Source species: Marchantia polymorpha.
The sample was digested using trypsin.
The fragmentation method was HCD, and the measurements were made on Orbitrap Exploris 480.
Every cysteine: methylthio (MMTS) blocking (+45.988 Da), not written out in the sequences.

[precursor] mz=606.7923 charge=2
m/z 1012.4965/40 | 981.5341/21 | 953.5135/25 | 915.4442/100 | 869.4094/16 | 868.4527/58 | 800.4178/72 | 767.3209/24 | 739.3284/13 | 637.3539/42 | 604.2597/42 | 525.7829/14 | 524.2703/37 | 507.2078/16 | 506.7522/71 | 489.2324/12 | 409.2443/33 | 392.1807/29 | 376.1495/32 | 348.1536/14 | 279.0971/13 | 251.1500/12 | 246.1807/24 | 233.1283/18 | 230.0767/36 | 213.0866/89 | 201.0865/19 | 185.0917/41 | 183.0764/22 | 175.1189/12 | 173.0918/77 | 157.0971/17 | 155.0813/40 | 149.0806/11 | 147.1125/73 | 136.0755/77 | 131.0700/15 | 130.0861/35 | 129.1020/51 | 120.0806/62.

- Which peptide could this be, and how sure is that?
  EAPDYLDYVK
Chance of being right: 99%

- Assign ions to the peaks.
  129.10 (y1-H2O+), 130.09 (y1-NH3+), 136.08 (imm. Y), 147.11 (y1+), 173.09 (a2+), 183.08 (b2-H2O+), 185.09 (internal-PD-CO), 201.09 (b2+), 213.09 (internal-PD), 246.18 (y2+), 279.10 (internal-DY), 376.15 (internal-PDY), 392.18 (internal-DYL), 409.24 (y3+), 489.23 (internal-PDYL), 506.75 (y8++), 507.21 (internal-DYLD), 524.27 (y4+), 604.26 (internal-PDYLD), 637.35 (y5+), 767.32 (internal-PDYLDY), 800.42 (y6+), 915.44 (y7+), 1012.50 (y8+)

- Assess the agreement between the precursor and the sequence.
  A theoretical m/z of 606.7928 puts the error at -0.8 ppm.

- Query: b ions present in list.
  b2.

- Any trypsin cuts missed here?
  None present.

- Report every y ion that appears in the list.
  y1, y2, y3, y4, y5, y6, y7 and y8.